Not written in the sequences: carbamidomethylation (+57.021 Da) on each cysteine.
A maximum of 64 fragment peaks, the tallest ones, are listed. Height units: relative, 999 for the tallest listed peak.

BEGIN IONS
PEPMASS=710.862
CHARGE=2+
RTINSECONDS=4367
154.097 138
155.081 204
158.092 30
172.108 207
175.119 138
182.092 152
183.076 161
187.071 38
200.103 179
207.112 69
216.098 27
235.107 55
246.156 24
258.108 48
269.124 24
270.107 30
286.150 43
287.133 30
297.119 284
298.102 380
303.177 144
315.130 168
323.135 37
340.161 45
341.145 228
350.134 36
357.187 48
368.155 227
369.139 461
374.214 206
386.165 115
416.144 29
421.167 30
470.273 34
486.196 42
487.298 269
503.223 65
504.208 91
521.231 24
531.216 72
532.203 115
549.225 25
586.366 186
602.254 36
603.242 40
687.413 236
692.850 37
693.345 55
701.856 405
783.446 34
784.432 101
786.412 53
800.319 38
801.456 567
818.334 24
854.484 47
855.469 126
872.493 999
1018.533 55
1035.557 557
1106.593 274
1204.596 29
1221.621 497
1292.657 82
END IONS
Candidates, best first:
1. QADAYANTVLAGAR	99%
Modified residues: none | Chemical formula: C60H97N19O21 | Calculated monoisotopic mass: 1419.7106 Da | Bond coverage: 13 of 13 | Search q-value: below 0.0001 | Protein match: Protein HflK (SPO1329, Q5LTT3) | Protein positions: 279-292 | Measured neutral mass: 1419.709 Da
Marked peaks: 175.119: y1; 246.156: y2; 303.177: y3; 374.214: y4; 487.298: y5; 586.366: y6; 687.413: y7; 801.456: y8; 872.493: y9; 1035.557: y10; 1106.593: y11; 1221.621: y12; 1292.657: y13; 200.103: b2; 315.130: b3; 386.165: b4; 549.225: b5; 158.092: y1-NH3; 286.150: y3-NH3; 357.187: y4-NH3; 470.273: y5-NH3; 783.446: y8-H2O; 784.432: y8-NH3; 854.484: y9-H2O; 855.469: y9-NH3; 1018.533: y10-NH3; 1204.596: y12-NH3; 182.092: b2-H2O; 183.076: b2-NH3; 297.119: b3-H2O; 298.102: b3-NH3; 368.155: b4-H2O; 369.139: b4-NH3; 531.216: b5-H2O; 532.203: b5-NH3; 602.254: b6-H2O; 603.242: b6-NH3; 818.334: b8-NH3; 172.108: a2; 287.133: a3; 521.231: a5; 701.856: prec-H2O++; 187.071: internal AD; 207.112: internal AY-CO; 216.098: internal NT; 235.107: internal AY; 258.108: internal ADA; 350.134: internal DAY

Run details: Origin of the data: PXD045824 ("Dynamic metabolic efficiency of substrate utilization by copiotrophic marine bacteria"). The study covers Alteromonas macleodii and Ruegeria pomeroyi DSS-3. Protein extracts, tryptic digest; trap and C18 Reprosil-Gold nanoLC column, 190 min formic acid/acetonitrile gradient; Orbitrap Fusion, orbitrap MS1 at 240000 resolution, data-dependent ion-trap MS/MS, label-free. The sample: strain: DSS-3; material: cells; medium: acetate. Proteins were proteolysed with trypsin. Measurements were performed with Orbitrap Fusion as the instrument.